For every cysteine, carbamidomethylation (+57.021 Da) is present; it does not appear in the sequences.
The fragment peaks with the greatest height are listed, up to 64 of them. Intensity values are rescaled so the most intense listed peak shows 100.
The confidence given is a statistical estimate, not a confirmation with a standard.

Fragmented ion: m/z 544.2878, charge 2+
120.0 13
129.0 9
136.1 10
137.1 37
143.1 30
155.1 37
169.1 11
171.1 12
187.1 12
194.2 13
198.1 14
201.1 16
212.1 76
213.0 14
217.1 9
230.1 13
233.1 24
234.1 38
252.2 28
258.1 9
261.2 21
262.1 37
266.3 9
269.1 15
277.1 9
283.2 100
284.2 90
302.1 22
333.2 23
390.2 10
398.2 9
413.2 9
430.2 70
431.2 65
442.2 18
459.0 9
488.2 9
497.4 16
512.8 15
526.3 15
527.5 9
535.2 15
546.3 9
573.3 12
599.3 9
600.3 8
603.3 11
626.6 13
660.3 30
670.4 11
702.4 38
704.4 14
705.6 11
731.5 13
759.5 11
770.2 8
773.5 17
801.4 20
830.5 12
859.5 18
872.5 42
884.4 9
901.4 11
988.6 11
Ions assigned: 234.1 [y2-H2O]; 155.1 [y1]; 137.1 [y1-H2O]; 660.3 [y5]; 252.2 [y2]; 773.5 [y6]; 497.4 [y4]; 535.2 [p-H2O²⁺]; 704.4 [b6-H2O]; 187.1 [b2]; 573.3 [b5-H2O]; 988.6 [y8]; 169.1 [b2-H2O]; 901.4 [y7]; 136.1 [imm. Y]
Ranking: {"VSQLYMNPK(+8.01)": "90%"}
Calculated mass: 1086.5623 Da | Explained intensity: 22% | Cleavages seen: 7 of 8 | Observed mass: 1086.561 Da

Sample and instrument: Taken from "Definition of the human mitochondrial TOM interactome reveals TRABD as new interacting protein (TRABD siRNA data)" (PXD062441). Species sampled: Homo sapiens. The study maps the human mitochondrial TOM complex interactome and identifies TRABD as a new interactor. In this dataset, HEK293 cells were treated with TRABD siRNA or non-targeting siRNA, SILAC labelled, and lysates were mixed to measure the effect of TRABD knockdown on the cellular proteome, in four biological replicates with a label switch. Conditions of this sample: strain: HEK293 Flp-In T-REx; material: whole cell lysate; medium: SILAC DMEM high glucose with 10% dialyzed FBS; time: 72 h after siRNA transfection; silac mix: TRABD siRNA versus non-targeting siRNA. Digest: trypsin. Data were collected with HCD fragmentation on Orbitrap Ascend. Expect fragment mass errors of up to 0.5 m/z.